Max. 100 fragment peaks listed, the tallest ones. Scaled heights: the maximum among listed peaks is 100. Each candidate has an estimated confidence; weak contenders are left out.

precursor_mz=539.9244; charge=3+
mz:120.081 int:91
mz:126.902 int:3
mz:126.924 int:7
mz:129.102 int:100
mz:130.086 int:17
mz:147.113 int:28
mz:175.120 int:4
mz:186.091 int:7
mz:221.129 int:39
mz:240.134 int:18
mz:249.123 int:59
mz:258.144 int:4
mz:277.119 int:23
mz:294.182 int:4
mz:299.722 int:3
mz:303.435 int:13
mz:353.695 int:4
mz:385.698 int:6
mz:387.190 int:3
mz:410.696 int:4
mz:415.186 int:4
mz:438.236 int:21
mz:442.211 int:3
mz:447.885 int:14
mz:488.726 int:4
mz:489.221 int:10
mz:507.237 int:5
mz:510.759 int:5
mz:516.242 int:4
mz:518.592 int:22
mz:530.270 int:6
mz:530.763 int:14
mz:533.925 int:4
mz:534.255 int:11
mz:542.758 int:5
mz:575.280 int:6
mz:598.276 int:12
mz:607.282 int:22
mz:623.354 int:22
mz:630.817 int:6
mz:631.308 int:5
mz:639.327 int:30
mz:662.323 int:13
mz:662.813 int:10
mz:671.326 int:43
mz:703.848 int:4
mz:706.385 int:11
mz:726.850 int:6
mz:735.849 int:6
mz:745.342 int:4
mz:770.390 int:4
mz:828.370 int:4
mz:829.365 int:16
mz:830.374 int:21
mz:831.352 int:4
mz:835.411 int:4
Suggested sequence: FEKEANEM(ox)GKGSFK - 99%
Modifications: oxidation on M8 | Precursor mass error: +0.6 ppm | Intensity explained: 80% | Bonds covered: 10 of 13 | Taxon: Stylophora pistillata | Observed mass: 1616.751 Da | Order taken from the database: N6-E7, G9-K10, G11-S12
Interpreted peaks: imm. F (120.081), y1-H2O (129.102), y1-NH3 (130.086), y1 (147.113), int(EK-H2O) (240.134), a2 (249.123), int(EK) (258.144), b2 (277.119), y2 (294.182), y7²⁺ (385.698), int(EKE) (387.190), y4 (438.236), y12³⁺ (447.885), y9²⁺ (507.237), y10-CH4SO²⁺ (510.759), b4-H2O (516.242), precursor-CH4SO³⁺ (518.592), precursor-H2O³⁺ (533.925), b4 (534.255), y10²⁺ (542.758), y11-CH4SO²⁺ (575.280), y11-H2O²⁺ (598.276), y11²⁺ (607.282), y6 (623.354), y12-CH4SO²⁺ (639.327), y12-H2O²⁺ (662.323), y12-NH3²⁺ (662.813), y12²⁺ (671.326), y13-CH4SO²⁺ (703.848), y7-CH4SO (706.385), y13-H2O²⁺ (726.850), y13²⁺ (735.849), y7 (770.390), b7-H2O (830.374), b7-NH3 (831.352)

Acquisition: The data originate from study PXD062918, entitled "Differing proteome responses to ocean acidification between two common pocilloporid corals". The biological source of the sample is Stylophora pistillata. Recorded for this sample: material: whole body tissue; treatment: seawater pCO2 ~940 ppm; time: 62 days; medium: seawater at 28 C; method: Q Exactive HF, label-free. Digest: trypsin. Precursor fragmentation: HCD.